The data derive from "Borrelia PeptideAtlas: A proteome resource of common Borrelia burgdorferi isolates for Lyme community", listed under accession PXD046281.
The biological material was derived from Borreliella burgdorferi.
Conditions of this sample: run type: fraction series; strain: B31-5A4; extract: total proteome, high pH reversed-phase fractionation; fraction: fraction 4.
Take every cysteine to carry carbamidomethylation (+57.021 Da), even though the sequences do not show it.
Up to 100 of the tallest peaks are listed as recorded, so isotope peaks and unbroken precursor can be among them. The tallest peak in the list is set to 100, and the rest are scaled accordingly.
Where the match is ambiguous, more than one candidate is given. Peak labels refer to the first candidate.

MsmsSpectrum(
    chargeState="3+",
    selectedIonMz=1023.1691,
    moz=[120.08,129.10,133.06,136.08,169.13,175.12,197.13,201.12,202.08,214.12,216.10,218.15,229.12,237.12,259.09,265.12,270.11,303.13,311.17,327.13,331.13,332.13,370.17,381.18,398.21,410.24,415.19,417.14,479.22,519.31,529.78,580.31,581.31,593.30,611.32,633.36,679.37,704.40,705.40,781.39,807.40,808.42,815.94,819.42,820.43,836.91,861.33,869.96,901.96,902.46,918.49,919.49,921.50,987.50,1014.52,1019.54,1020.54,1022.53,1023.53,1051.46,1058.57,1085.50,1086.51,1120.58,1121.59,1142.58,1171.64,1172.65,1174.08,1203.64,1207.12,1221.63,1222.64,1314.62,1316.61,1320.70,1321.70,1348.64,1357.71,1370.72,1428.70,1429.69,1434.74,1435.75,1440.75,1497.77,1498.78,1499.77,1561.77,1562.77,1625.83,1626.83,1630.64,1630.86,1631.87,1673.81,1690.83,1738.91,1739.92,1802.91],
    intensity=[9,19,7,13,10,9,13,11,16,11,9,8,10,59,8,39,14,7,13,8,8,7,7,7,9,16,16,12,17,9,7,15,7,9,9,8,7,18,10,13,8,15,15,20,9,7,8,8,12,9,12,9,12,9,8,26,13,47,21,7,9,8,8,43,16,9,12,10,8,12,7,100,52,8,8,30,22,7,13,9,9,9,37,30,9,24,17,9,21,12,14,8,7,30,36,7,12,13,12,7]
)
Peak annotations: 175.12 -> y(1) | 580.31 -> y(4) | 679.37 -> y(5) | 808.42 -> y(6) | 921.50 -> y(7) | 1058.57 -> y(8) | 529.78 -> y(8)^2+ | 1171.64 -> y(9) | 1357.71 -> y(11) | 1561.77 -> y(13) | 781.39 -> y(13)^2+ | 1802.91 -> y(15) | 901.96 -> y(15)^2+ | 1174.08 -> y(20)^2+ | 265.12 -> b(2) | 479.22 -> b(4) | 1051.46 -> b(9) | 1440.75 -> y(12)-64 | 1497.77 -> y(13)-64 | 1625.83 -> y(14)-64 | 836.91 -> y(14)-17^2+ | 1738.91 -> y(15)-64 | 869.96 -> y(15)-64^2+ | 237.12 -> a(2) | 331.13 -> ESN internal | 136.08 -> imm Y | 581.31 -> y(4) M+1 | 902.46 -> y(15)^2+ M+1 | 1172.65 -> y(9) M+1 | 1498.78 -> y(13)-64 M+1 | 1499.77 -> y(13)-64 M+2 | 1562.77 -> y(13) M+1 | 1626.83 -> y(14)-64 M+1 | 1739.92 -> y(15)-64 M+1
Best match: TYVDIESNETIIQGM[+15.9949]GELHLEVYIER
Estimated confidence: almost certain
Not ruled out: none in contention
Intensity explained: 31%; Bonds covered: 14 of 25; Observed mass: 3066.485 Da; Stretches of unproven order: T1-Y2, V3-D4, I5-E6, S7-E9, T10-I11, I12-Q13, G14-M15, G16-E17, Y23-E25